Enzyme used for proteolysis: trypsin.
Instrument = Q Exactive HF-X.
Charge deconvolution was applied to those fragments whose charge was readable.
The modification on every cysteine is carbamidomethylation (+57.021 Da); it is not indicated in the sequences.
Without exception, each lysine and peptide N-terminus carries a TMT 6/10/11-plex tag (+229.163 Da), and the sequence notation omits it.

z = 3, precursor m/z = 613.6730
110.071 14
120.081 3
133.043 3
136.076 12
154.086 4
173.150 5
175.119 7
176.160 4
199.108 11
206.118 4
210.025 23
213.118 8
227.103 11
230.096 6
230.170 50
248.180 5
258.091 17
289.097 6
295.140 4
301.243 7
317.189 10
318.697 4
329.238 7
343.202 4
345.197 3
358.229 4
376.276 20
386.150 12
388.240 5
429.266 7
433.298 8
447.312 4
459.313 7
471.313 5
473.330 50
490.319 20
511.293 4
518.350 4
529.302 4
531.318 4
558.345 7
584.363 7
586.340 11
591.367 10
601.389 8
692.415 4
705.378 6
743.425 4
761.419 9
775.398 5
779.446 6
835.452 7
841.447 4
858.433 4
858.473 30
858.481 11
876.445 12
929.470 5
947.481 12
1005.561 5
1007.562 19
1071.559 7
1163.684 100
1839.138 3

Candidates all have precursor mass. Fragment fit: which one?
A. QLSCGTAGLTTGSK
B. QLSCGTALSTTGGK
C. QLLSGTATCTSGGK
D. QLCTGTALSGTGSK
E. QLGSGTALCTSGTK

B - QLSCGTALSTTGGK. b and y ions that find a matching peak: 7 for A, 12 for B, 5 for C, 3 for D and 3 for E.

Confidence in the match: very high
Peaks accounted for: 133.043: imm. C(cam), 230.170: intact tag, 358.229: b1, 376.276: y1, 433.298: y2, 471.313: b2, 490.319: y3, 558.345: b3, 591.367: y4, 692.415: y5, 775.398: b5, 779.446: y6, 858.433: b6-H2O, 876.445: b6, 929.470: b7-H2O, 947.481: b7